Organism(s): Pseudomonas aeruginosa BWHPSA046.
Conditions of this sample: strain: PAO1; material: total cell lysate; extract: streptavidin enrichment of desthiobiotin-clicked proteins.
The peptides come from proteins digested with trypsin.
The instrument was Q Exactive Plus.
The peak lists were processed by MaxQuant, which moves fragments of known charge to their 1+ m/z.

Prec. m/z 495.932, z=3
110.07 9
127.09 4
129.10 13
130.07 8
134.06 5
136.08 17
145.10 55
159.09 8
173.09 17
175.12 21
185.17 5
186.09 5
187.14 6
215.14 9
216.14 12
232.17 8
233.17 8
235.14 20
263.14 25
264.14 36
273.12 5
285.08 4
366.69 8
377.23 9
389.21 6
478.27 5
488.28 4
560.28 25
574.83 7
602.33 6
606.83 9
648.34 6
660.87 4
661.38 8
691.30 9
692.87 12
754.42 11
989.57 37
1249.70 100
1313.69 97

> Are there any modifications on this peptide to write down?
Yes, the peptide is modified: oxidation on M9.

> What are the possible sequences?
TATLRPNPM[+15.9949]VVDR, probability 0.99

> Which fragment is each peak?
- a2, 145.10
- b2, 173.09
- y1, 175.12
- y2-NH3, 273.12
- y6++, 366.69
- y3, 389.21
- y4, 488.28
- y10-CH4SO++, 574.83
- y10++, 606.83
- y11-H2O++, 648.34
- y12-CH4SO++, 660.87
- y12++, 692.87
- b7, 754.42
- y11-CH4SO, 1249.70
- y11, 1313.69

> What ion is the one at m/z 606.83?
m/z 606.83 is identified as y10++, representing the last 10 residues (LRPNPMVVDR), charge 2+.